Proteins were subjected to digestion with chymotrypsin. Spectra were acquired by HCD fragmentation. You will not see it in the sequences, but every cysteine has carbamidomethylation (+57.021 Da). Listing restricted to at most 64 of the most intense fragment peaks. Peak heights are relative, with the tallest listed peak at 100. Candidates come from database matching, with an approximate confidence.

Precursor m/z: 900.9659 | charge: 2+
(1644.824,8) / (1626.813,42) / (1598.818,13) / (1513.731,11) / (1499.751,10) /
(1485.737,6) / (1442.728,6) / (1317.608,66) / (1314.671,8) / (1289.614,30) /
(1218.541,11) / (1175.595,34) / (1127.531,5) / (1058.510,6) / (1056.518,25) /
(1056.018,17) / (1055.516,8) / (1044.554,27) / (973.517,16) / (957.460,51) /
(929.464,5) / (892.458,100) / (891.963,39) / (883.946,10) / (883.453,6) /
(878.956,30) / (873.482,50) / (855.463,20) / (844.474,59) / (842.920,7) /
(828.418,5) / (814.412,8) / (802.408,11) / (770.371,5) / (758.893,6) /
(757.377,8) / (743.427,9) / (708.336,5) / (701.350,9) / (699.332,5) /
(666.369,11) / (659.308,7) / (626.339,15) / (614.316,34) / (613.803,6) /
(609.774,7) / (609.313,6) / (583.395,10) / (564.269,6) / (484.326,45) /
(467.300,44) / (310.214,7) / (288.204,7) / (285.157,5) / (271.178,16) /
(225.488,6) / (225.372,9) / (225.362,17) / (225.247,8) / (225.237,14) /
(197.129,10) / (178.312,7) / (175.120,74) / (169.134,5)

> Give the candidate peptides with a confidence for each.
- VGQGGARMAETCVPVLR, very strong, 99%

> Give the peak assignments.
y1 at 175.12, y2 at 288.20, y4 at 484.33, y5 at 583.40, y6 at 743.43, y7 at 844.47, y8 at 973.52, y9 at 1044.55, y10 at 1175.60, y14(2+) at 758.89, y15 at 1644.82, b3 at 285.16, b7 at 626.34, b8 at 757.38, b9 at 828.42, b10 at 957.46, b11 at 1058.51, b12 at 1218.54, b12(2+) at 609.77, b13 at 1317.61, b13(2+) at 659.31, b15 at 1513.73, b16 at 1626.81, y2-NH3 at 271.18, y4-NH3 at 467.30, y11-NH3 at 1314.67, y13-NH3 at 1442.73, y14-NH3 at 1499.75, y15-NH3(2+) at 814.41, y16-NH3(2+) at 842.92, b7-NH3 at 609.31, a10 at 929.46, a13 at 1289.61, a15 at 1485.74, a16 at 1598.82, precursor-H2O(2+) at 891.96, precursor-NH3(2+) at 892.46, VP-CO internal at 169.13, VP internal at 197.13, PVL internal at 310.21